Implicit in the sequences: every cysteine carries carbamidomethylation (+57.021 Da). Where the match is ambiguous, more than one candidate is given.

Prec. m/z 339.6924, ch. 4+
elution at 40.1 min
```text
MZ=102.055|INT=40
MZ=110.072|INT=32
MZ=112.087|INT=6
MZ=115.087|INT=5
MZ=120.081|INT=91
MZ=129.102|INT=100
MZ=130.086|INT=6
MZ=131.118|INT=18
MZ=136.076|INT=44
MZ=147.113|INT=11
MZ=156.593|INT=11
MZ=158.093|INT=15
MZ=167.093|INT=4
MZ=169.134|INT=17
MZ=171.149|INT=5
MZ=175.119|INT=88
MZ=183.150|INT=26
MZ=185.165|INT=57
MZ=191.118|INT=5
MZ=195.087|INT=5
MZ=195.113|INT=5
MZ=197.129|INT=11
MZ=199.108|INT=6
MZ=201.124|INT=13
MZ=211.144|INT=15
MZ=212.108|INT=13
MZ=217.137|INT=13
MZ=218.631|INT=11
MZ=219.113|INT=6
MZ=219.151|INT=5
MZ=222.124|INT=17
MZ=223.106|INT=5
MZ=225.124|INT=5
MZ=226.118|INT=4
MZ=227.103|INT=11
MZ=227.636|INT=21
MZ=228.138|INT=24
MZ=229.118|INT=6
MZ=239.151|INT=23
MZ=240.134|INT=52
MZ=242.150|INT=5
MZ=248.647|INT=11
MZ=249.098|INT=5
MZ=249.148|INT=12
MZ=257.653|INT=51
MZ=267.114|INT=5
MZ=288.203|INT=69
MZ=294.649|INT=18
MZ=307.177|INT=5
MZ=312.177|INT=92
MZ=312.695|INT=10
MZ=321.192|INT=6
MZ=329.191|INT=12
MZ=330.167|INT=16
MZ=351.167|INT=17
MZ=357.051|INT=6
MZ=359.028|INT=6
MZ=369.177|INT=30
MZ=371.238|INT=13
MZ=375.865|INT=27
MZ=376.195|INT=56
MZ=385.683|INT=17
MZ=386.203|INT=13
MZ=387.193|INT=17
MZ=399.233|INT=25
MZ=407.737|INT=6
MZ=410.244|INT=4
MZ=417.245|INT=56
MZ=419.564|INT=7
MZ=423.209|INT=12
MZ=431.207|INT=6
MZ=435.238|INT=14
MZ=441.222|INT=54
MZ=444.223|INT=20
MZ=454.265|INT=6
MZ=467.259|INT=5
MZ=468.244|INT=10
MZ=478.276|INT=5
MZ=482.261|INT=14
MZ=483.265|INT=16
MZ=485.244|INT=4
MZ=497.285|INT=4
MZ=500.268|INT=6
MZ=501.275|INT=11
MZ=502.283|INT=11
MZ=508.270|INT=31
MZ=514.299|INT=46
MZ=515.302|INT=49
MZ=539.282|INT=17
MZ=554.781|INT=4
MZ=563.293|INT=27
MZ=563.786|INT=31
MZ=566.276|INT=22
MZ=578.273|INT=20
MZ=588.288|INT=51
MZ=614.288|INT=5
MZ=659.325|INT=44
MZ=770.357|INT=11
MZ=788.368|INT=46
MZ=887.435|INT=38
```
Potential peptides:
#1 VIQKVEAFEHR | 99%
Mass error: +3.5 ppm
Bond coverage: 9 of 10
Protein match: Exosome RNA helicase MTR4 (MTREX, P42285)
Organism: Homo sapiens
Explained peaks: y2 (312.177); immonium F (120.081); y1 (175.119); a2 (185.165); y3 (441.222); y4 (588.288); y6 (788.368); y5 (659.325); immonium E (102.055); y7 (887.435); immonium H (110.072); y9-NH3++ (563.786); y8++ (508.270); y9-H2O++ (563.293); y7++ (444.223); y4++ (294.649); y6-H2O++ (385.683); y5++ (330.167); y1-NH3 (158.093); y3-H2O++ (212.108); y3-H2O (423.209); y2++ (156.593); y6-H2O (770.357); y10+++ (419.564); immonium R-NH3 (112.087)

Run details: Biological source: Homo sapiens. Sample conditions: strain: HEK293T; material: cells. Protease used: trypsin. The method of fragmentation was HCD.